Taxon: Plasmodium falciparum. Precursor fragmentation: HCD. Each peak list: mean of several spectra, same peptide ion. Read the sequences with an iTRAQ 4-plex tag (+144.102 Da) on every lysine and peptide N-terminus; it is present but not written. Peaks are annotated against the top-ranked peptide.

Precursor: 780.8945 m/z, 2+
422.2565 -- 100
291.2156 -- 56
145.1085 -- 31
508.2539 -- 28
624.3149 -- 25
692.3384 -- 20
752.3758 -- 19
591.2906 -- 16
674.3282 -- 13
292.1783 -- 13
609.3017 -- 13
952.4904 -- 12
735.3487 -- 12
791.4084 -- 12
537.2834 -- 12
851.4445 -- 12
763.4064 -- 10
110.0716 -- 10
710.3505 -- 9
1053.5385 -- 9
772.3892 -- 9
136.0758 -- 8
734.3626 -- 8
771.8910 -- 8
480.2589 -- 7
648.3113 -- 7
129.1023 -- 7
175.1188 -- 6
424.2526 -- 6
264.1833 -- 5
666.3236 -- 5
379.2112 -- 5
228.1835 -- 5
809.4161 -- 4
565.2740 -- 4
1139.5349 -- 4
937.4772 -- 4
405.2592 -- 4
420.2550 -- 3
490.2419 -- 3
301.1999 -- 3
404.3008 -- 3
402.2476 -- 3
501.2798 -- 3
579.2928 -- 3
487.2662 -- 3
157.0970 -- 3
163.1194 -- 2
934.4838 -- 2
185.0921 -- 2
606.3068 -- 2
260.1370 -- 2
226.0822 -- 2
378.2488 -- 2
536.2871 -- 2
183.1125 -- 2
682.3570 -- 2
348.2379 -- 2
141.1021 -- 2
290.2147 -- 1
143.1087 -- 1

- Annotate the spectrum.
  145.1085: tag ion
264.1833: a1
291.2156: y1
292.1783: b1
379.2112: b2
422.2565: y2
480.2589: a3
490.2419: b3-H2O
508.2539: b3
537.2834: y3
591.2906: b4-H2O
606.3068: y4-H2O
609.3017: b4
624.3149: y4
682.3570: a5
692.3384: b5-H2O
710.3505: b5
734.3626: y5-H2O
735.3487: y5-NH3
752.3758: y5
771.8910: p-H2O^2
772.3892: p-NH3^2
791.4084: b6-H2O
809.4161: b6
851.4445: y6
934.4838: y7-H2O
937.4772: b7
952.4904: y7
1053.5385: y8
1139.5349: b9

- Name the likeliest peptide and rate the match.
  1) FSETTVQSDMK	very strong, 99%

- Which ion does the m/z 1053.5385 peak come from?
  m/z: 1053.5385 | Ion: y8 | Description: the last 8 residues (TTVQSDMK), charge 1+

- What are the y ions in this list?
  y1, y2, y3, y4, y5, y6, y7 and y8.

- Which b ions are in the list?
  b1, b2, b3, b4, b5, b6, b7 and b9.